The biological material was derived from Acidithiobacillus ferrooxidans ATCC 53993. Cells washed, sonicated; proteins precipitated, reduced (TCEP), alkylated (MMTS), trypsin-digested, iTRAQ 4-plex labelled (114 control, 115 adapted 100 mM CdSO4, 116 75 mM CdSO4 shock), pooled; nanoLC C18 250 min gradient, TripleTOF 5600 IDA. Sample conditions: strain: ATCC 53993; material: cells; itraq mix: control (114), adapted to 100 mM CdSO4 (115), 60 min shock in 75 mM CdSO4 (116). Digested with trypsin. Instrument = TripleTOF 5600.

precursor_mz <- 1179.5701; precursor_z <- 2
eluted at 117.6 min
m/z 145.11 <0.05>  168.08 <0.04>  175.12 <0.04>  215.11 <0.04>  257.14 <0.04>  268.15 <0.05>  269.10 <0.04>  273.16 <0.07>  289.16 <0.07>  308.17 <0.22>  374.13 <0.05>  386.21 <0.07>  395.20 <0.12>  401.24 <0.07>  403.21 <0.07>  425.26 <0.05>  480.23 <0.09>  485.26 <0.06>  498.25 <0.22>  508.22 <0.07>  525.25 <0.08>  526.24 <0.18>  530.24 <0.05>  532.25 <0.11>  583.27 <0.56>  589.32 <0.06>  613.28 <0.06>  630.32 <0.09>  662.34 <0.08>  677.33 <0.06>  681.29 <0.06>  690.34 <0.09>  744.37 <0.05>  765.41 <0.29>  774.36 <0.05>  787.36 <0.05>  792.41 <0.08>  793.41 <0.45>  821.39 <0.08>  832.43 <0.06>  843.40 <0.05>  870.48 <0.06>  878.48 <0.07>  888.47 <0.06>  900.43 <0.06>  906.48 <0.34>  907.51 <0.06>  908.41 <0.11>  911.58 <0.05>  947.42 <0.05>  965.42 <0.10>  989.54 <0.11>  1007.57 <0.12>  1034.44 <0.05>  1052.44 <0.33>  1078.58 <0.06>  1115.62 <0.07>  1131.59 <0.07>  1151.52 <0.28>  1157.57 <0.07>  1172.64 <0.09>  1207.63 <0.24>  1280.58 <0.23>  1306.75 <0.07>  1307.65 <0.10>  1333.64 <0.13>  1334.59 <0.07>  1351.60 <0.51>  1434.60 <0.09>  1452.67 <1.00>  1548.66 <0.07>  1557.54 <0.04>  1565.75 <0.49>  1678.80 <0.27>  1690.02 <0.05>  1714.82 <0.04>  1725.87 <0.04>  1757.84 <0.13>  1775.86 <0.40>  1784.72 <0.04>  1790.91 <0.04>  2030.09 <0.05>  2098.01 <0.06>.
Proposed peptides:
1. (itraq4)-YSMGPLLTAEVSGSMGTENNR, almost certain
Formula: C95[13C]3H160N27[15N]O35S2 | Calculated mass: 2357.1113 Da | Precursor mass error: +6.1 ppm | Intensity explained: 55% | Bond coverage: 16 of 20 | Protein: Major outer membrane protein 40 (omp40, Q9Z4J5) | Protein positions: 231-251 | Observed mass: 2357.126 Da | Order not fixed by the main ion series: G13-T17
Annotated peaks: y1 = 175.12, y2 = 289.16, y3 = 403.21, y4 = 532.25, y9 = 965.42, y10 = 1052.44, y11 = 1151.52, y13 = 1351.60, y15 = 1565.75, y16 = 1678.80, y17 = 1775.86, b1 = 308.17, b2 = 395.20, b3 = 526.24, b4 = 583.27, b6 = 793.41, b7 = 906.48, b9 = 1078.58, b10 = 1207.63, y9-H2O = 947.42, y10-H2O = 1034.44, y13-NH3 = 1334.59, y15-H2O^2+ = 774.36, y17-H2O = 1757.84, b7-H2O = 888.47, a3 = 498.25, a6 = 765.41, cleaved tag = 145.11